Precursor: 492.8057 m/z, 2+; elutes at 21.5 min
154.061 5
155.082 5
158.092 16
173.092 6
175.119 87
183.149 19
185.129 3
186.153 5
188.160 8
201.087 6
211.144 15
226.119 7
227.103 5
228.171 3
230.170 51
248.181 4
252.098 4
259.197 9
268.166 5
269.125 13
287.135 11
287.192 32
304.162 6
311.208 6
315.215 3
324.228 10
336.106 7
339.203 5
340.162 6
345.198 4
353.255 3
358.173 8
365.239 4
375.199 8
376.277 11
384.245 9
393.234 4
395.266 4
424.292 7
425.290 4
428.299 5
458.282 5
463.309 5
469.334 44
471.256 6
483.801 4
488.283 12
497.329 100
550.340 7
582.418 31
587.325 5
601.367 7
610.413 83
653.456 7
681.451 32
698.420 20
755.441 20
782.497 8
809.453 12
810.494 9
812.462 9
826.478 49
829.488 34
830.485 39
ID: [+229.1629]-GPLLAER (prob. 99%)
Modified residues: a TMT 6/10/11-plex tag on the N-terminus
Chemical formula: C41[13C]4H78N11[15N]O12
Monoisotopic mass: 983.5967 Da
Share of listed intensity explained: 68%
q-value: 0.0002
Precursor neutral mass: 983.597 Da
Order not fixed by the main ion series: none
Fragment assignments:
y1-NH3: 158.09
int AE-CO: 173.09
y1: 175.12
int PL-CO: 183.15
int LA: 185.13
int AE: 201.09
int PL: 211.14
cleaved tag: 230.17
a1: 259.20
y2-NH3: 287.14
b1: 287.19
y2: 304.16
int PLL: 324.23
y3-NH3: 358.17
y3: 375.20
b2: 384.25
int PLLA: 395.27
a3: 469.33
y4-NH3: 471.26
precursor-H2O++: 483.80
y4: 488.28
b3: 497.33
a4: 582.42
y5: 601.37
b4: 610.41
a5: 653.46
b5: 681.45
y6: 698.42
a6: 782.50
b6: 810.49

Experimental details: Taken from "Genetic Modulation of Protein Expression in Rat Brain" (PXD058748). The sample analysed here came from Rattus norvegicus. Sample conditions: material: whole brain. The digestion used trypsin. MS/MS on Orbitrap Fusion, fragmentation by HCD.